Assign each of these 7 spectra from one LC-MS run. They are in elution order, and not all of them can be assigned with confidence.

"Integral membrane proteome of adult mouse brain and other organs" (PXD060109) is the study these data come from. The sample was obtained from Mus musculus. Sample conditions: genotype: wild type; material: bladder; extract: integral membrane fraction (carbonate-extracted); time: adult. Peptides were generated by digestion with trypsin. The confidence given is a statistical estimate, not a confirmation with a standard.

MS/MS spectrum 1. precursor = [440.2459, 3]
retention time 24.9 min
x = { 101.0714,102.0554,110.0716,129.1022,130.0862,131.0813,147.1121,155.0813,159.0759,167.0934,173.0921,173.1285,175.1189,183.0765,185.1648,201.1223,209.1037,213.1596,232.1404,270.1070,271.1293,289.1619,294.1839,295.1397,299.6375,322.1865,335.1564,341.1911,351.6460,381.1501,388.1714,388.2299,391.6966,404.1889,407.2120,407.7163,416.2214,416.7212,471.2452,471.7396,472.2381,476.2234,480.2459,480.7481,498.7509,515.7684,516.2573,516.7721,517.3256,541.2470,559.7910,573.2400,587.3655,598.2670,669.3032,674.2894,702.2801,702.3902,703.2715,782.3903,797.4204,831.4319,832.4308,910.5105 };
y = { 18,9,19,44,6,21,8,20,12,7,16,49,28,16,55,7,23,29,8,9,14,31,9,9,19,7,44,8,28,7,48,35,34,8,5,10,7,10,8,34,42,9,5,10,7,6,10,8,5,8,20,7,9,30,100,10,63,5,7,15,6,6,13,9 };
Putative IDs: {"TVAHIQTVQH(+57.02)K": 0.40, "none of these": 0.60}
Measured neutral mass: 1317.716 Da
Explained peaks: immonium Q (101.0714); immonium H (110.0716); y(1)-H2O+ (129.1022); y(1)-NH3+ (130.0862); y(1)+ (147.1121); a(2)+ (173.1285); b(2)+ (201.1223); y(2)+ (341.1911); y(8)-NH3++ (515.7684); y(6)+ (797.4204); y(7)+ (910.5105)

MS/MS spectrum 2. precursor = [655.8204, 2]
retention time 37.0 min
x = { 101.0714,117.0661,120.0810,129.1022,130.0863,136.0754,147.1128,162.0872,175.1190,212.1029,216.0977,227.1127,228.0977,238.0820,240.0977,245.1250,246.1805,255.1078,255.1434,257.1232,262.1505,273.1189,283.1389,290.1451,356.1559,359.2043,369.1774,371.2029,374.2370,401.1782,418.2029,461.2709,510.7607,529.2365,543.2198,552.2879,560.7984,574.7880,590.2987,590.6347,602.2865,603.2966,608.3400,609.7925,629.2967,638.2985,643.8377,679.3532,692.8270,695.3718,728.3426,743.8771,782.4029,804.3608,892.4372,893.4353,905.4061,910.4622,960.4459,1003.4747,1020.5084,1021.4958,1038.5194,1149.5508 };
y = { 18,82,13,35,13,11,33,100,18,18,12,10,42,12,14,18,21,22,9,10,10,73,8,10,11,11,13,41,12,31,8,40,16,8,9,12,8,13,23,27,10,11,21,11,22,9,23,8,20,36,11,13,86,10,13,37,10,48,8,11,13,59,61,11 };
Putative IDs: {"(+57.02)-SQQQSSFSQVK": 0.75, "none of these": 0.25}
Measured neutral mass: 1309.626 Da
Explained peaks: immonium Q (101.0714); a(1)+ (117.0661); immonium F (120.0810); y(1)-H2O+ (129.1022); y(1)-NH3+ (130.0863); y(1)+ (147.1128); internal QS (216.0977); a(2)+ (245.1250); y(2)+ (246.1805); b(2)-H2O+ (255.1078); internal QQ (257.1232); b(2)+ (273.1189); y(3)+ (374.2370); b(3)+ (401.1782); y(4)+ (461.2709); y(9)-H2O++ (510.7607); b(4)+ (529.2365); y(10)-H2O++ (574.7880); y(5)+ (608.3400); y(6)+ (695.3718); y(7)+ (782.4029); y(8)-NH3+ (893.4353); y(8)+ (910.4622); y(9)-H2O+ (1020.5084); y(9)-NH3+ (1021.4958); y(9)+ (1038.5194); y(10)-NH3+ (1149.5508)

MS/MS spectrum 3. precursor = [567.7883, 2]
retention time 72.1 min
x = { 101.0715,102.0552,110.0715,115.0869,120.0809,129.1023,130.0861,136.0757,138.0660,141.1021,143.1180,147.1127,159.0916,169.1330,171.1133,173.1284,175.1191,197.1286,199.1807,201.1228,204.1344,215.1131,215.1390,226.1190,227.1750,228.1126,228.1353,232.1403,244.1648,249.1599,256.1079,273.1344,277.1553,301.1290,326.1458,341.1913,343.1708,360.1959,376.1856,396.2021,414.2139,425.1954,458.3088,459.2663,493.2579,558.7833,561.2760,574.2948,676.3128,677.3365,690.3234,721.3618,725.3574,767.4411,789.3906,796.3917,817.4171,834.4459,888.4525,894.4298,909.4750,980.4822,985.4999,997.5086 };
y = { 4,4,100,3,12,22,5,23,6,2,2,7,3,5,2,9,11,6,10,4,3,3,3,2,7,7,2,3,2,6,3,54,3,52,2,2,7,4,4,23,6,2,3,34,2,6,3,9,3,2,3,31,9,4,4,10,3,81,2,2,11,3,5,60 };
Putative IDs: no confident match
Measured neutral mass: 1133.562 Da

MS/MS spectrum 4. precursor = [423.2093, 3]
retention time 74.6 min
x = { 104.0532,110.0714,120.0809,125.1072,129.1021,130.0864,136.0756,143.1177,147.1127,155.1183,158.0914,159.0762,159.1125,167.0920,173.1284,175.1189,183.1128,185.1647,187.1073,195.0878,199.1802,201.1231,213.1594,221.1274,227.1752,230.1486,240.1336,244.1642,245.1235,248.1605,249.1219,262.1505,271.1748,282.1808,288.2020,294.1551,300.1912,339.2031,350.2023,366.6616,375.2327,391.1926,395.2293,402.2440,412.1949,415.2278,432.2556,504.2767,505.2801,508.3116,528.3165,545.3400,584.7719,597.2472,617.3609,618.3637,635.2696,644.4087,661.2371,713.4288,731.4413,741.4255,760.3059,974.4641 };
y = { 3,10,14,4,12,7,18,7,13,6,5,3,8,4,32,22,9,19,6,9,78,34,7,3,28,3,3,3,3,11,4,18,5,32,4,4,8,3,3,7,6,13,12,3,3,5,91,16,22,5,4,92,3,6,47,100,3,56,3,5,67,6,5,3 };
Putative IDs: {"VGHMD(+57.02)YLFTK": 0.25, "VGHM(+57.02)DYLFTK": 0.10, "none of these": 0.65}
Positional isomers that this scan does not fully resolve.
Measured neutral mass: 1266.606 Da
Explained peaks for the leading candidate: immonium M (104.0532); immonium H (110.0714); immonium F (120.0809); a(2)+ (129.1021); y(1)-NH3+ (130.0864); immonium Y (136.0756); y(1)+ (147.1127); y(2)-H2O+ (230.1486); y(2)+ (248.1605); b(3)+ (294.1551); y(3)+ (395.2293); y(4)+ (508.3116); y(9)++ (584.7719); b(5)+ (597.2472); b(6)+ (760.3059); y(7)+ (974.4641)

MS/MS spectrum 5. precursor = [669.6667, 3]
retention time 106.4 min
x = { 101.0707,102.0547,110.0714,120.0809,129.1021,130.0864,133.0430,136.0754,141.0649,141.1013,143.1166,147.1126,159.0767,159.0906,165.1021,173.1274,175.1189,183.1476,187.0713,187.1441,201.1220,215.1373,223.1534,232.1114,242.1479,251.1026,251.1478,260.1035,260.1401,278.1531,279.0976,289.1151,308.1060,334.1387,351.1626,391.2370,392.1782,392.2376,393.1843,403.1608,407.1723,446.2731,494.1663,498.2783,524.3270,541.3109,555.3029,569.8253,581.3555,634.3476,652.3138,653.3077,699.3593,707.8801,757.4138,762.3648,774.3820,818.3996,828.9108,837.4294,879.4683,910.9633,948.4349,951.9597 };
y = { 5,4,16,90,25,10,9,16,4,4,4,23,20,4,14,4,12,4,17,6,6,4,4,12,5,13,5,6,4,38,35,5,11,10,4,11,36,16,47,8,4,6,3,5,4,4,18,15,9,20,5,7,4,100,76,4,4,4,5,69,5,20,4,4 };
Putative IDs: {"DAFC(+57.02)VFE(+57.02)QNQGLPLRR": 0.30, "none of these": 0.70}
Measured neutral mass: 2005.978 Da
Explained peaks: immonium Q (101.0707); immonium F (120.0809); immonium C(cam) (133.0430); a(2)+ (159.0767); y(1)+ (175.1189); b(2)+ (187.0713); internal C(+57.02)V-CO (232.1114); internal C(+57.02)V (260.1035); internal FC(+57.02) (308.1060); b(3)+ (334.1387); internal FC(+57.02)V (407.1723); b(4)+ (494.1663); y(4)-NH3+ (524.3270); y(9)++ (541.3109); y(10)++ (634.3476); y(11)++ (707.8801); y(12)++ (757.4138); y(13)-NH3++ (828.9108); y(13)++ (837.4294); y(14)++ (910.9633)

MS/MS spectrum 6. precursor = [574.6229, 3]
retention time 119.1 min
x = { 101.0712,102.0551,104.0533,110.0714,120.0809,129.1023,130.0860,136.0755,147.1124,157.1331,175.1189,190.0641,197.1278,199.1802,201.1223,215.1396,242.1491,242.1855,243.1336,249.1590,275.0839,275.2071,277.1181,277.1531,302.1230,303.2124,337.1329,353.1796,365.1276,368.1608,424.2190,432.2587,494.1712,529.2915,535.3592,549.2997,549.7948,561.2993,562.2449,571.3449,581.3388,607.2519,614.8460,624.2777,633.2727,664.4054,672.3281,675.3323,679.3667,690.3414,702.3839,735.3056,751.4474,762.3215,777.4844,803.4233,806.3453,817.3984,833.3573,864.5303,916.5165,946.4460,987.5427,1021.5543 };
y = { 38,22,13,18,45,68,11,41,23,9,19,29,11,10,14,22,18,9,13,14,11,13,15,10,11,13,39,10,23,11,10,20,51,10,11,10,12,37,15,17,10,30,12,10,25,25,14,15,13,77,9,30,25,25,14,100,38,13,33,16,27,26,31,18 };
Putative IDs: {"(+57.02)-C(+57.02)FELQALLEEERK": 0.75, "none of these": 0.25}
Measured neutral mass: 1720.847 Da
Explained peaks: immonium Q (101.0712); immonium E (102.0551); immonium F (120.0809); y(1)-H2O+ (129.1023); y(1)-NH3+ (130.0860); y(1)+ (147.1124); a(1)+ (190.0641); internal EL-CO (215.1396); internal LQ (242.1491); internal EL (243.1336); internal FE (277.1181); y(2)+ (303.2124); a(2)+ (337.1329); b(2)+ (365.1276); y(3)+ (432.2587); b(3)+ (494.1712); y(9)-H2O++ (549.2997); y(9)-NH3++ (549.7948); y(4)+ (561.2993); b(4)+ (607.2519); y(10)++ (614.8460); y(5)-H2O+ (672.3281); y(11)++ (679.3667); y(5)+ (690.3414); b(5)+ (735.3056); y(6)+ (803.4233); b(6)+ (806.3453); y(7)+ (916.5165); y(8)+ (987.5427)

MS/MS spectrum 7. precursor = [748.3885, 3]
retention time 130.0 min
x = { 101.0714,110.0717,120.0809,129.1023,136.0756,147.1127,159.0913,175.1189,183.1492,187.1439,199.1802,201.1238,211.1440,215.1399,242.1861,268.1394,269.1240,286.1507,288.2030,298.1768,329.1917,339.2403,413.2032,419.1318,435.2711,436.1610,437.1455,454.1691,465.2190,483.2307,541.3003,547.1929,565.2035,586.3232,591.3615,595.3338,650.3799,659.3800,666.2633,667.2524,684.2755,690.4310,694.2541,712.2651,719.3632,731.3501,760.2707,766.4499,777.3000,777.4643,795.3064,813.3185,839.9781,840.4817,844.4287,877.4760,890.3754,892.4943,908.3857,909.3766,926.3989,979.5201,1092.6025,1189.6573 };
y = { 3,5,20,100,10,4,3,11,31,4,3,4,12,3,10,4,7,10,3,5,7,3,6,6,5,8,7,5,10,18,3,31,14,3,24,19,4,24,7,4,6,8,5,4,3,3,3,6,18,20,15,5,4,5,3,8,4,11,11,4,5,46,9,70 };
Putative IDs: {"ERC(+47.98)QFTLKPISDSVGVFLR": 0.90}
PTMs: trioxidation on C3
Measured neutral mass: 2242.144 Da
Explained peaks: immonium Q (101.0714); immonium F (120.0809); y(1)+ (175.1189); internal PI-CO (183.1492); internal TL-CO (187.1439); internal IS (201.1238); internal PI (211.1440); internal TL (215.1399); internal LK (242.1861); b(2)-H2O+ (268.1394); b(2)-NH3+ (269.1240); b(2)+ (286.1507); y(2)+ (288.2030); internal PIS (298.1768); internal LKP (339.2403); internal PISD (413.2032); b(3)-H2O+ (419.1318); y(3)+ (435.2711); internal RC(+47.98)Q (436.1610); b(3)+ (437.1455); b(4)-H2O+ (547.1929); b(4)+ (565.2035); y(11)-H2O++ (586.3232); y(5)+ (591.3615); y(11)++ (595.3338); y(12)-H2O++ (650.3799); y(12)++ (659.3800); a(5)+ (684.2755); y(6)+ (690.4310); b(5)+ (712.2651); y(14)++ (766.4499); y(7)+ (777.4643); b(6)-H2O+ (795.3064); b(6)+ (813.3185); y(15)++ (839.9781); y(15)++ 13C (840.4817); y(8)+ (892.4943); b(7)-H2O+ (908.3857); b(7)-NH3+ (909.3766); b(7)+ (926.3989); y(9)+ (979.5201); y(10)+ (1092.6025); y(11)+ (1189.6573)